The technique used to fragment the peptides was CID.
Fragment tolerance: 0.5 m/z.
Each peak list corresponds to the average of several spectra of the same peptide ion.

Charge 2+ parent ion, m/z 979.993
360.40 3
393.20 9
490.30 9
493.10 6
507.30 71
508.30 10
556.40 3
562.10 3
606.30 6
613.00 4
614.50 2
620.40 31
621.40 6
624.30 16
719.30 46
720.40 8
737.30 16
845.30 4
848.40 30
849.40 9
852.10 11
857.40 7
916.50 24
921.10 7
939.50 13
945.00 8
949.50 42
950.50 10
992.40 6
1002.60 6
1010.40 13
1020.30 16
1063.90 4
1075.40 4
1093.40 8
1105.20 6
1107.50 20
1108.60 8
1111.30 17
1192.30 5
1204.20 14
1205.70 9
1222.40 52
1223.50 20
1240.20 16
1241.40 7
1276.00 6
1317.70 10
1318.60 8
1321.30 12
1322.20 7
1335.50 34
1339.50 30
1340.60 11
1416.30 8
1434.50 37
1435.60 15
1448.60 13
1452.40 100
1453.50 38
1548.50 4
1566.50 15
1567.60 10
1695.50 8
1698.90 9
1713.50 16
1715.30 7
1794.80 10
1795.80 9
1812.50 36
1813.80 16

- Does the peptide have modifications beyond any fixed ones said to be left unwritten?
  No modification to report.

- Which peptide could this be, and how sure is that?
  #1 DMTYIIDSATEVINFVK	0.99

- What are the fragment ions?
  1452.40 is b13; 507.30 is y4; 1222.40 is y11; 719.30 is y6; 949.50 is y8; 1453.50 is b13 iso1; 1434.50 is b13-H2O; 1812.50 is b16; 1335.50 is y12; 620.40 is y5; 1339.50 is b12; 848.40 is y7; 1107.50 is y10; 1223.50 is y11 iso1; 1111.30 is b10; 1240.20 is b11; 1713.50 is b15; 737.30 is b6; 624.30 is b5; 1020.30 is y9; 1435.60 is b13-H2O iso1; 1566.50 is b14; 1448.60 is y13; 939.50 is b8; 1010.40 is b9; 1321.30 is b12-H2O; 1340.60 is b12 iso1; 852.10 is b7; 950.50 is y8 iso1; 1567.60 is b14 iso1; 1794.80 is b16-H2O; 508.30 is y4 iso1; 1795.80 is b16-H2O iso1; 393.20 is y3; 849.40 is y7 iso1; 1108.60 is y10 iso1; 720.40 is y6 iso1; 1093.40 is b10-H2O; 1695.50 is b15-H2O; 1322.20 is b12-H2O iso1; 921.10 is b8-H2O; 621.40 is y5 iso1; 992.40 is b9-H2O; 606.30 is b5-H2O; 493.10 is b4-H2O; 1548.50 is b14-H2O

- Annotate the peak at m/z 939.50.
  That's b8 at m/z 939.50, in other words the first 8 residues (DMTYIIDS), charge 1+.

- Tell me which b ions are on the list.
  b5, b6, b7, b8, b9, b10, b11, b12, b13, b14, b15 and b16.

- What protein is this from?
  Homocitrate synthase, mitochondrial (lys4, Q9Y823), residues 140 to 156.

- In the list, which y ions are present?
  y3, y4, y5, y6, y7, y8, y9, y10, y11, y12 and y13.